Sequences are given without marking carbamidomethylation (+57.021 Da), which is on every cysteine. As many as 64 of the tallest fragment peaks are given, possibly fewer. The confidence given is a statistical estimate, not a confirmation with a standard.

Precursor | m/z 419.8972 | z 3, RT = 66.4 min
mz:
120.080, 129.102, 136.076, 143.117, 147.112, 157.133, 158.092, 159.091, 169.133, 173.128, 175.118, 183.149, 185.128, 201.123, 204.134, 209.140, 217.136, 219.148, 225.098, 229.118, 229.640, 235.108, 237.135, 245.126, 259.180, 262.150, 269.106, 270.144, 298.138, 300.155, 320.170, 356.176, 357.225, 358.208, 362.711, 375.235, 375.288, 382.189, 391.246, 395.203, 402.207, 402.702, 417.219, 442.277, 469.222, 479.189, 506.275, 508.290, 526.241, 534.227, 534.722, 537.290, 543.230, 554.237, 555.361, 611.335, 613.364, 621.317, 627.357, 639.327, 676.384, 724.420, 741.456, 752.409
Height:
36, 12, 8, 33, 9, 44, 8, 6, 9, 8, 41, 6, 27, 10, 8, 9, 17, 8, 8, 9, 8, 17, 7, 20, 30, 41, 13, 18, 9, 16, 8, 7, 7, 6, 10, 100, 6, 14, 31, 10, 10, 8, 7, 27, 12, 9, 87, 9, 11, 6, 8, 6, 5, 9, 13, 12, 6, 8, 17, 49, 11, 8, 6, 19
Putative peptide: IMHSLGLMLSR, probability 99%
Modifications: none; Chemical formula: C54H96N16O14S2; Bond coverage: 8 of 10; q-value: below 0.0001; Species: Homo sapiens; Precursor neutral mass: 1256.670 Da; Residues whose order the peaks leave open: I1-H3
Assigned peaks:
mz,ion
158.092,y1-NH3
173.128,internal SL-CO
175.118,y1
201.123,internal SL
217.136,a2
225.098,internal HS
245.126,y2-NH3
262.150,y2
269.106,internal MH
320.170,b6(2+)
357.225,y3-H2O
358.208,y3-NH3
375.235,y3
382.189,b3
395.203,internal HSLG
469.222,b4
506.275,y4
611.335,a6
621.317,b6-H2O
639.327,b6
676.384,y6
724.420,a7
752.409,b7

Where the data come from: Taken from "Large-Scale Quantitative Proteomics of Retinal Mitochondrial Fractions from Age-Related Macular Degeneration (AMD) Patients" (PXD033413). The origin of the sample is Homo sapiens. Proteins were digested with trypsin. The measurements were made on Orbitrap Fusion Lumos.